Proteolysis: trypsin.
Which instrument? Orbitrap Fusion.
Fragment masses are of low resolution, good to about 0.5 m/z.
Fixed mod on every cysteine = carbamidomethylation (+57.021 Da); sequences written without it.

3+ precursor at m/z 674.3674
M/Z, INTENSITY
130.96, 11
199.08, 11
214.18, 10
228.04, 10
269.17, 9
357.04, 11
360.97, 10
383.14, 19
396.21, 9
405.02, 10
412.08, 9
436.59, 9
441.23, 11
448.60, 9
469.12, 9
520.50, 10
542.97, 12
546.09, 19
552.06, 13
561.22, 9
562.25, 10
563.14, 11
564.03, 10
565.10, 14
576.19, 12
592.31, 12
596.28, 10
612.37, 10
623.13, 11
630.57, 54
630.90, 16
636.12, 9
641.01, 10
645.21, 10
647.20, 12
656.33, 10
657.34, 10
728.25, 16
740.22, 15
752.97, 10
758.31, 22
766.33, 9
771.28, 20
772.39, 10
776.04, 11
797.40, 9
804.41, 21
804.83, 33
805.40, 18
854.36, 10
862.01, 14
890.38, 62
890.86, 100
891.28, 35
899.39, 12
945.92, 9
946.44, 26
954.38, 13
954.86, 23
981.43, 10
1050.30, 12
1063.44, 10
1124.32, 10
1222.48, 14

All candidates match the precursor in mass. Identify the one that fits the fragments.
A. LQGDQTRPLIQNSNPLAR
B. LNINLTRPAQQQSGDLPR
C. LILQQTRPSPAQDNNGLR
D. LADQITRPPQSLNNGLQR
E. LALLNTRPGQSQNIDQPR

Option A, LQGDQTRPLIQNSNPLAR. Matched b and y fragment ions: 12 for A, 4 for B, 2 for C, 6 for D and 5 for E.

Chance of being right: 99%
Ions assigned: 228.04 y(2)-H2O, 448.60 b(8)^2, 562.25 b(10)^2, 563.14 y(10)^2, 657.34 y(6), 740.22 y(13)^2, 771.28 y(7), 772.39 y(7) isotope, 804.83 y(14)^2, 862.01 y(15)^2, 890.86 y(16)^2, 899.39 y(8), 954.86 y(17)^2, 1222.48 y(11)